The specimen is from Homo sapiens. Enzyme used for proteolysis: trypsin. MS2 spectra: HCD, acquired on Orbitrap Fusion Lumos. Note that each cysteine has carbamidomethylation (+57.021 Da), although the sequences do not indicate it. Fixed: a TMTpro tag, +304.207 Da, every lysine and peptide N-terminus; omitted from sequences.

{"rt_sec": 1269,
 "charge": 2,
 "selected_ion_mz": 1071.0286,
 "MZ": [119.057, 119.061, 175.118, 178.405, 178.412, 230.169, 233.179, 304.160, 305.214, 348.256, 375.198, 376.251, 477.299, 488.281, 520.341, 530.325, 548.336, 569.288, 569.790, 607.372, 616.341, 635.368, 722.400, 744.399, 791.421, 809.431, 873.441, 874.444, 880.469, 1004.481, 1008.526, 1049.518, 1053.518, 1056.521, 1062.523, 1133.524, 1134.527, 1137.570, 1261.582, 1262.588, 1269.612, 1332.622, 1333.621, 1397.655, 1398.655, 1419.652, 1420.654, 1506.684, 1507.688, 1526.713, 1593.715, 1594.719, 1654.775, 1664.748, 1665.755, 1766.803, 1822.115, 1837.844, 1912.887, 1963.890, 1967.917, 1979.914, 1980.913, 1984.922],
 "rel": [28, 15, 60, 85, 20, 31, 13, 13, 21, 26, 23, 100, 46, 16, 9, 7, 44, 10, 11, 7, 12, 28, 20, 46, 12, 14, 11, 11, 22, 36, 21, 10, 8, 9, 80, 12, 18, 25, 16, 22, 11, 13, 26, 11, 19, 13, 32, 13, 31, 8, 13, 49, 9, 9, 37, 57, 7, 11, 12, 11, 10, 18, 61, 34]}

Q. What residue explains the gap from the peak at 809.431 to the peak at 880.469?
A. Observed 71.038, residue mass 71.037, matched to alanine (A).

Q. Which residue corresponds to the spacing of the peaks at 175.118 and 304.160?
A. Gap: 129.042 | Match: glutamate (E) | Residue mass: 129.043

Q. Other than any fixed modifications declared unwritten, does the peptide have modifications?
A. No, none to report.

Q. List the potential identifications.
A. ATASSSAQEMEQQLAER
Reliability: confident

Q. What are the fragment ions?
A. 175.118 (y1), 304.160 (y2), 375.198 (y3), 488.281 (y4), 616.341 (y5), 744.399 (y6), 873.441 (y7), 1004.481 (y8), 1133.524 (y9), 1261.582 (y10), 1332.622 (y11), 1419.652 (y12), 1506.684 (y13), 1593.715 (y14), 1664.748 (y15), 376.251 (b1), 477.299 (b2), 548.336 (b3), 635.368 (b4), 722.400 (b5), 809.431 (b6), 880.469 (b7), 1008.526 (b8), 1137.570 (b9), 1397.655 (b11), 530.325 (b3-H2O), 791.421 (b6-H2O), 1507.688 (b12-H2O), 348.256 (a1), 520.341 (a3), 607.372 (a4), 305.214 (tag ion), 874.444 (y7 isotope), 1262.588 (y10 isotope), 1398.655 (b11 isotope)

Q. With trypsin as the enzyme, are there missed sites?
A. Missed cleavages: none.